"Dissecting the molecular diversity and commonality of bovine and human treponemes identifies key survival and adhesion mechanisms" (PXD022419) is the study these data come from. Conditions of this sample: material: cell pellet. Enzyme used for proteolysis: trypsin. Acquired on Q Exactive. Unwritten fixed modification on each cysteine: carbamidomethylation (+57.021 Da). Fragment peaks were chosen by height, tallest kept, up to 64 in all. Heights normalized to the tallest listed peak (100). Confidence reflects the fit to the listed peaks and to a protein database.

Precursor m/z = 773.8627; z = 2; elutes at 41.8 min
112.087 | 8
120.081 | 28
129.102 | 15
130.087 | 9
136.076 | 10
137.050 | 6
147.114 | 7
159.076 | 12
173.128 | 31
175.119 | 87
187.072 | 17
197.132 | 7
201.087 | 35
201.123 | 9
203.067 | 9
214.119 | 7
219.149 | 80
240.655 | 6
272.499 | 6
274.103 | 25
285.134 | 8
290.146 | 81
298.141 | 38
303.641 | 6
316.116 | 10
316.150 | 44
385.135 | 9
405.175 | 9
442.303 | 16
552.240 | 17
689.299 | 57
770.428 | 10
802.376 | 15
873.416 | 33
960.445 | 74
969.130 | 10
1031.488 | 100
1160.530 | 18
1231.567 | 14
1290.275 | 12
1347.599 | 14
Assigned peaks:
175.119	y1+
290.146	y2+
405.175	y3+
552.240	y4+
689.299	y5+
802.376	y6+
873.416	y7+
960.445	y8+
1031.488	y9+
1160.530	y10+
1231.567	y11+
201.123	b2+
316.150	b3+
298.141	b3-H2O+
173.128	a2+
159.076	internal AS
187.072	internal DA
201.087	internal AE
203.067	internal SD
274.103	internal SDA
285.134	internal HF
316.116	internal DAE
112.087	immonium R-NH3
120.081	immonium F
Sequence: LSDAEASALHFDDR, probability 99%
Theoretical neutral mass: 1545.7059 Da
Cleavages seen: 12 of 13
Neutral mass: 1545.711 Da
Stretches of unproven order: L1-S2